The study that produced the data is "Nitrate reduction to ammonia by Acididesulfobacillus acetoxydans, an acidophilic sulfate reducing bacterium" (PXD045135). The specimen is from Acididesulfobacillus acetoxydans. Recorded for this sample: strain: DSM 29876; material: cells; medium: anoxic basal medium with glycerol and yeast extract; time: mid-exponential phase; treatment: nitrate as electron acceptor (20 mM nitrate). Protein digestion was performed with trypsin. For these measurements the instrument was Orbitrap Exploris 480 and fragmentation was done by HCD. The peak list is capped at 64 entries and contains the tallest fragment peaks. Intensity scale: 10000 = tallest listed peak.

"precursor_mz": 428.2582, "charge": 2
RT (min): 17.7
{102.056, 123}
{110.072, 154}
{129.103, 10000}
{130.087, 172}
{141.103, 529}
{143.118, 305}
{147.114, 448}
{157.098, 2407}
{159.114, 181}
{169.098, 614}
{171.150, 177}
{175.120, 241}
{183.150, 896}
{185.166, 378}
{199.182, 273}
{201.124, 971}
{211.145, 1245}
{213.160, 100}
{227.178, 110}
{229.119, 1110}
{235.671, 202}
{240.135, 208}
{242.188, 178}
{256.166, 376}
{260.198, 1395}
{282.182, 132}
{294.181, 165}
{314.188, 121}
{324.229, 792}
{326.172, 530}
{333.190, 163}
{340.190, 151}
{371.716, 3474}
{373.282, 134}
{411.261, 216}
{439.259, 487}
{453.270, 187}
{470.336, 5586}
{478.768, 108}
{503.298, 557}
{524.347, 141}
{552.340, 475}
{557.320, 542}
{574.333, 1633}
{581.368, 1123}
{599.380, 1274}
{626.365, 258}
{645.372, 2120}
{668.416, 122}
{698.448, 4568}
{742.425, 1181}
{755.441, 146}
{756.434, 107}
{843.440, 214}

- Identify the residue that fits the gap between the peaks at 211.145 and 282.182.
  Gap: 71.037 | Match: alanine (A) | Residue mass: 71.037

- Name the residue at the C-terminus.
  Arginine (R)

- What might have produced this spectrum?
  IPAAGLGTR
Certainty: very high

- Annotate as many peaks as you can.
  175.12 y1, 183.15 a2, 211.15 b2, 240.14 internal PAA, 282.18 b3, 333.19 y3, 371.72 y8++, 503.30 y5, 574.33 y6, 645.37 y7, 742.43 y8

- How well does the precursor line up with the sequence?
  With a calculated m/z of 428.2560, the error comes to +5.2 ppm.